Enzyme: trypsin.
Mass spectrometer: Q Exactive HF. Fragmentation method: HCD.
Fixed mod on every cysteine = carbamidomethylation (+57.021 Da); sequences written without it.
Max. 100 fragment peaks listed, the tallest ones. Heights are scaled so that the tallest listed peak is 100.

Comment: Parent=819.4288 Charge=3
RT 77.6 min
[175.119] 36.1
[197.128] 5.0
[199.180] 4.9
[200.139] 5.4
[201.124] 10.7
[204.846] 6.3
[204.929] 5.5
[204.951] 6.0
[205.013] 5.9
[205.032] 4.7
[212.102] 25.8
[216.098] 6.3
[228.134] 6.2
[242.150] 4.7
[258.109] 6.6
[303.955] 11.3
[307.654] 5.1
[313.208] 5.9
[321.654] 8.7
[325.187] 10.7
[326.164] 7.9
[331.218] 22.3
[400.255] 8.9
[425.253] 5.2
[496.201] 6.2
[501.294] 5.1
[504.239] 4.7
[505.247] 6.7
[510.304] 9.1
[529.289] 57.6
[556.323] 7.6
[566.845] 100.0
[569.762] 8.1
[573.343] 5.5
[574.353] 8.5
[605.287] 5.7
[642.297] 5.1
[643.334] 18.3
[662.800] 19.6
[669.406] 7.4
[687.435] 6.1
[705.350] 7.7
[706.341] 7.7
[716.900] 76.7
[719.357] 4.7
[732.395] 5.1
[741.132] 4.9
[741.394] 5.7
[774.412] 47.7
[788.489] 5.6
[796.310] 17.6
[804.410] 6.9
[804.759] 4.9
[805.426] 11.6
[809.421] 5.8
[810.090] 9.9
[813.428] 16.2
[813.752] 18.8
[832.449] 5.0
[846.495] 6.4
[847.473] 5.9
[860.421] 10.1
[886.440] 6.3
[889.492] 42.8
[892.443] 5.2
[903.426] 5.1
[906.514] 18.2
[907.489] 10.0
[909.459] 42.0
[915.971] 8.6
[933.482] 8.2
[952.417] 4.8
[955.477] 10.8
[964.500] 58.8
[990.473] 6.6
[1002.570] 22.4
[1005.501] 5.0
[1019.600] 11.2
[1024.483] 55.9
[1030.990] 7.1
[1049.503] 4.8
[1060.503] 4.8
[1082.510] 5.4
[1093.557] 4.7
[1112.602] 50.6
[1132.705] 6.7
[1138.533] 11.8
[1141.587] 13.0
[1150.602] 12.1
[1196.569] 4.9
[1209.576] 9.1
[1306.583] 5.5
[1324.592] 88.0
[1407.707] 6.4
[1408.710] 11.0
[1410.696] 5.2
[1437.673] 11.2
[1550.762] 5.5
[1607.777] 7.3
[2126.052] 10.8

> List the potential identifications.
VSWRPPADDGGADILGYILERR - confident, 99%

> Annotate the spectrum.
ion	m/z
y1	175.119
y2-H2O	313.208
y2	331.218
y6^2	425.253
internal PPADD	496.201
y8-H2O^2	501.294
b9-NH3^2	504.239
y8^2	510.304
b4	529.289
y4-NH3	556.323
y9^2	566.845
b11^2	569.762
y4	573.343
b12^2	605.287
b13^2	662.800
y5-NH3	669.406
y13^2	716.900
y14^2	774.412
parent-H2O^3	813.428
parent-NH3^3	813.752
y7-NH3	889.492
b8-NH3	892.443
y7	906.514
b8	909.459
y17^2	915.971
y18^2	964.500
y8-NH3	1002.570
y8	1019.600
b9	1024.483
b11	1138.533
b21^2	1141.587
b12	1209.576
b13-H2O	1306.583
b13	1324.592
b14	1437.673
b15	1550.762
b16	1607.777
b20	2126.052

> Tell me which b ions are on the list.
b4, b8, b9, b11, b12, b13, b14, b15, b16, b20 and b21.

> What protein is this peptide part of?
Titin (Ttn, A2ASS6), residues 32036 to 32057.

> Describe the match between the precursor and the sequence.
Calculated m/z: 819.4275; error: +1.5 ppm.